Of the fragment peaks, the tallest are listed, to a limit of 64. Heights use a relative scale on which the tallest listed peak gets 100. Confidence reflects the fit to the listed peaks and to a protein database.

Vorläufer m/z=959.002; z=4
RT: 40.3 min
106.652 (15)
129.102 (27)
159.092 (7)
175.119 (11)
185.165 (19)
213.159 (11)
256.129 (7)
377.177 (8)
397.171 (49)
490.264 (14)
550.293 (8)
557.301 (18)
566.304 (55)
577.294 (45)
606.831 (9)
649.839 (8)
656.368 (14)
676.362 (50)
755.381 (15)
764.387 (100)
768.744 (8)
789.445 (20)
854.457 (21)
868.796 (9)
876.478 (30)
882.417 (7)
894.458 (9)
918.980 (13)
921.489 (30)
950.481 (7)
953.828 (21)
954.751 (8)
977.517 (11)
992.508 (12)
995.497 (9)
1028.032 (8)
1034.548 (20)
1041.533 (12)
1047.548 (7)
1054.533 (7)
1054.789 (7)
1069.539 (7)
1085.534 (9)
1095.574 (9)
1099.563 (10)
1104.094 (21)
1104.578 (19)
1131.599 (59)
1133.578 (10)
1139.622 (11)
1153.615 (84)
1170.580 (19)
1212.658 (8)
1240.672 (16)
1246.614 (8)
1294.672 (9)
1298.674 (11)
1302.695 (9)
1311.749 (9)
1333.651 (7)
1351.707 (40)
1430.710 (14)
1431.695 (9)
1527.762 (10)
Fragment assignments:
- y1 +R, 175.119
- y3 +SD, 377.177
- y4 +L, 490.264
- y5 +S, 577.294
- y6 +V, 676.362
- y7 +L, 789.445
- y8 +S, 876.478
- y9 +T, 977.517
- y10 +G, 1034.548
- y11 +P, 1131.599
- y11++, 566.304
- y12 +D, 1246.614
- y13 +S, 1333.651
- y14 +P, 1430.710
- y15 +P, 1527.762
- y15++, 764.387
- y26+++, 950.481
- b2 +LV, 213.159
- b10, 1099.563
- b10++, 550.293
- b11 +I, 1212.658
- b11++, 606.831
- b12++ +V, 656.368
- b15+++ +LNM, 557.301
- b19++, 1104.094
- b20++ +V, 1153.615
- b24++, 1351.707
- y15-H2O++, 755.381
- b19-NH3++, 1095.574
- a2, 185.165
- precursor-NH3++++, 954.751
- PGT internal, 256.129
- PPSD internal, 397.171
Potential peptides: {"LVNKSGKEQDIVLNMFKFDVPPSDPGTSLVSLSDR": 0.99}
Mods: none; Matched intensity: 68%; Bonds covered: 21 of 34; Organism: Akkermansia muciniphila; Observed mass: 3831.979 Da; Residues the ladder does not order: L1-V2, N3-Q9, L13-M15, F16-D19, S33-D34

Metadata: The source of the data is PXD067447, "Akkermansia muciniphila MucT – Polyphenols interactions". The biological source of the sample is Akkermansia muciniphila ATCC BAA-835. Recorded for this sample: strain: MucT (ATCC BAA-835); material: cells; medium: basal medium; treatment: vehicle control; time: 21 h. enzyme=trypsin. Setup: Orbitrap Exploris 480, HCD.